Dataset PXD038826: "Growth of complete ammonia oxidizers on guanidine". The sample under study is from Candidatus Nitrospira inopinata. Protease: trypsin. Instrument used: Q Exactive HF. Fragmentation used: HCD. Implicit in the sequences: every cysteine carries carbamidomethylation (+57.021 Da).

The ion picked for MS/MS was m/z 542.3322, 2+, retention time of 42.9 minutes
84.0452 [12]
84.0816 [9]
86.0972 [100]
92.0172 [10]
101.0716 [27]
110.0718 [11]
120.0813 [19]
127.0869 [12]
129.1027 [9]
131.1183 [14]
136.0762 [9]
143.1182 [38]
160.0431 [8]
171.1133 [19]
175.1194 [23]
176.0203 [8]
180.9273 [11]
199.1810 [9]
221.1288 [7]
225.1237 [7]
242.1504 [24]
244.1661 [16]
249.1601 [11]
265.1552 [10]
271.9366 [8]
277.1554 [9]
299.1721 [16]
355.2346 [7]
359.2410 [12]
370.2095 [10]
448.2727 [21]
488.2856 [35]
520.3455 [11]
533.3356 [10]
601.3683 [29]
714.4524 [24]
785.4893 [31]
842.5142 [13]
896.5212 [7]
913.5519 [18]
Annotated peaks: y1 +R 175.1194 | y3 +AL 359.2410 | y4 +E 488.2856 | y5 +I 601.3683 | y6 +L 714.4524 | y7 +A 785.4893 | y8 +Q 913.5519 | b2 +AV 171.1133 | b3 +Q 299.1721 | b4 +A 370.2095 | y8-17 896.5212 | y8-18^2+ 448.2727 | a2 143.1182 | Imm-E-18 84.0452 | Imm-L/I 86.0972 | Imm-Q 101.0716
Matches: {"AVQALIEALR": "confident"}
Elemental formula: C48H86N14O14
Error: +4.7 ppm
Share of listed intensity explained: 62%
Source protein: HEAT repeat domain-containing protein (NITINOP_0141, A0A0S4KP37)
Protein positions: 37-46
Protein's organism: Candidatus Nitrospira